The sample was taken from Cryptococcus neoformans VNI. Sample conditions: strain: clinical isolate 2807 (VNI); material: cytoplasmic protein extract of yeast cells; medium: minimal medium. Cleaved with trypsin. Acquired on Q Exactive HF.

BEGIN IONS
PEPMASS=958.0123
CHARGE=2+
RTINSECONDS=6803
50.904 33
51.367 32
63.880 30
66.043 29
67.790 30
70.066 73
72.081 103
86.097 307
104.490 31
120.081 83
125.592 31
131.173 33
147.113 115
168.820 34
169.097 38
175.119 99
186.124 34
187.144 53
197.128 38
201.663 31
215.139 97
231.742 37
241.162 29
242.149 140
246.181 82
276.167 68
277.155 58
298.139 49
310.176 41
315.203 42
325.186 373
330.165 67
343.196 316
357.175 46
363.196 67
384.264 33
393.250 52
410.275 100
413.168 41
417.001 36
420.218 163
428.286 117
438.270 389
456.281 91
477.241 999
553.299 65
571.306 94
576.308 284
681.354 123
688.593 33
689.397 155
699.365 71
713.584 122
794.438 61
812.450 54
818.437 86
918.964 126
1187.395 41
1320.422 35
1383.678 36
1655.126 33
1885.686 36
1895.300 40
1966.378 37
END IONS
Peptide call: AGLTIDQIDAVELVGGSTR
Confidence: 0.99
Lower-ranked matches: none
Formula: C81H139N23O30
Theoretical neutral mass: 1914.0058 Da
Cleavages seen: 14 of 18
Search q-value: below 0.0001
From protein: Heat shock 70kDa protein 4 (CNAG_06208, J9W2T4)
Location: 328-346
Taxon: Cryptococcus neoformans
Observed mass: 1914.010 Da
Annotated peaks: {"y(1)": 175.119, "y(2)": 276.167, "y(3)": 363.196, "y(4)": 420.218, "y(5)": 477.241, "y(6)": 576.308, "y(7)": 689.397, "y(8)": 818.437, "b(3)": 242.149, "b(4)": 343.196, "b(5)": 456.281, "b(6)": 571.306, "b(7)": 699.365, "b(8)": 812.450, "b(4)-H2O": 325.186, "b(5)-H2O": 438.270, "b(6)-H2O": 553.299, "b(7)-H2O": 681.354, "b(8)-H2O": 794.438, "a(4)": 315.203, "a(5)": 428.286, "int. LT-CO": 187.144, "int. LT-H2O": 197.128, "int. LT": 215.139, "int. TID": 330.165, "int. IDQ": 357.175, "imm(V)": 72.081, "imm(L/I)": 86.097}